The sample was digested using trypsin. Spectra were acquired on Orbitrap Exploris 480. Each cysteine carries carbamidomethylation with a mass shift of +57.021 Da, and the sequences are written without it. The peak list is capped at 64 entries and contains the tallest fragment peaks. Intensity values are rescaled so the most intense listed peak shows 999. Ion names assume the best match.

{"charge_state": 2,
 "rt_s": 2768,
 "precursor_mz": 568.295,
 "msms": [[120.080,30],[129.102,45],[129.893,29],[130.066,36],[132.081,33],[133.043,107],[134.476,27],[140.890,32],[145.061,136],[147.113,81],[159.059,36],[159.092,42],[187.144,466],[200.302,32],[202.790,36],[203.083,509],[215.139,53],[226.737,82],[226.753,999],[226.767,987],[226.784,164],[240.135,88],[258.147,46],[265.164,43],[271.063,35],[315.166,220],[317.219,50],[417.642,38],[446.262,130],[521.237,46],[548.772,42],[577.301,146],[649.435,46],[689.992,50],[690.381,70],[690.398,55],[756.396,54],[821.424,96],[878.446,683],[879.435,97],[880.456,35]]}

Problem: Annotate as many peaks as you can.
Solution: y1 147.11; y3 317.22; y4 446.26; y5 577.30; y6 690.38; y7 821.42; y8 878.45; b1 145.06; b2 258.15; b3 315.17; y1-H2O 129.10; b2-H2O 240.14

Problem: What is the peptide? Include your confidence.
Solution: [Carbamyl]-TLGMLMEGLK (85%)